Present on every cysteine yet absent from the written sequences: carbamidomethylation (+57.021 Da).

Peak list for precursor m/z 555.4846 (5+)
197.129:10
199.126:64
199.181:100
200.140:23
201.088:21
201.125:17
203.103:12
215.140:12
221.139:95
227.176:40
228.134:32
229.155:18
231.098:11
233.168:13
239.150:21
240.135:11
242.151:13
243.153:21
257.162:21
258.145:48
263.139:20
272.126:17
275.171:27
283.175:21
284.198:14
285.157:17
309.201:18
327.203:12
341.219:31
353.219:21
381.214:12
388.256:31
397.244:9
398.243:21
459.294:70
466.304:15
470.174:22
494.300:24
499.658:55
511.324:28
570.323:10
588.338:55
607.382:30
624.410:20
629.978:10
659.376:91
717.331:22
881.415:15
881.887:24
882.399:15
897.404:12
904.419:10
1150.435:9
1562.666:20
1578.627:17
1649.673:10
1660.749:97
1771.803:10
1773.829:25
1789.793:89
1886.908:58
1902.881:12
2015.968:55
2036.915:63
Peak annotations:
  275.171 y2
  388.256 y3
  459.294 y4
  588.338 y5
  659.376 y6
  2036.915 y18
  717.331 y19^3
  227.176 b2
  341.219 b3
  511.324 b5
  624.410 b6
  1886.908 b17
  2015.968 b18
  257.162 y2-H2O
  258.145 y2-NH3
  570.323 y5-H2O
  1789.793 y16-NH3
  494.300 b5-NH3
  607.382 b6-NH3
  199.181 a2
  197.129 internal-IT-H2O
  200.140 internal-LN-CO
  201.088 internal-AE
  203.103 internal-TE-CO
  215.140 internal-IT
  228.134 internal-LN
  231.098 internal-TE
  242.151 internal-LQ
  272.126 internal-AEA
  284.198 internal-LGL
  285.157 internal-NLG
  398.243 internal-LNLG
Matches:
#1 LLNLGLITESQAHTLEDEVAEALQK with a calcium ion in place of two protons (+37.947 Da) (unlocalised) (fairly high, 90%)

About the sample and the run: The sample under study is from Mus musculus. Islets (~100 per mouse) lysed in RIPA, ethanol-precipitated, reduced/alkylated (TCEP/CAA), trypsin digested; nanoLC on 50 cm C18 column, 180 min gradient, Q Exactive Plus, top-10 data-dependent HCD, triplicate injections. Experimental condition: strain: NOD; material: pancreatic islets. Peptides were produced with trypsin as the protease. Multiply charged fragments may be listed at their singly charged m/z, since the data were charge-deconvoluted.